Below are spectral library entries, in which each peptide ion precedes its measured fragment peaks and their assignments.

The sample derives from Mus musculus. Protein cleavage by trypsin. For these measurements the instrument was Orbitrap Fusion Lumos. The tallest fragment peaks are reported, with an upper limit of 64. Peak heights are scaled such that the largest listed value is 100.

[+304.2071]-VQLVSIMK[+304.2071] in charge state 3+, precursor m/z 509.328
101.071	10	Imm-Q
104.054	6	Imm-M
110.072	15	?
120.081	3	?
136.077	2	?
153.148	2	?
154.151	4	?
167.709	1	?
169.098	3	internal VS-H2O
169.134	2	?
173.129	19	internal SI-CO
175.120	3	?
185.167	3	?
187.109	3	internal VS
187.145	4	?
188.649	4	?
201.124	4	internal SI
230.172	12	?
233.181	3	?
252.679	4	?
266.676	14	?
267.110	2	?
274.189	4	?
282.182	4	?
305.215	13	tag ion
323.223	6	?
336.689	2	?
376.290	6	a1+
378.266	2	?
388.292	4	?
404.218	2	?
404.285	44	b1+
404.351	3	?
416.269	2	?
421.310	8	?
451.322	49	y1+
504.347	4	a2+
531.345	2	?
532.344	100	b2+
549.711	2	?
582.363	48	y2+
617.432	11	a3+
628.403	3	b3-NH3+
644.432	2	?
645.429	63	b3+
695.303	1	?
695.453	6	y3+
744.508	8	?
782.474	14	y4+
813.519	23	b5-H2O+
831.533	8	b5+
837.469	2	?
861.493	3	?
862.486	2	?
863.516	2	?
Posterior probability: 0.99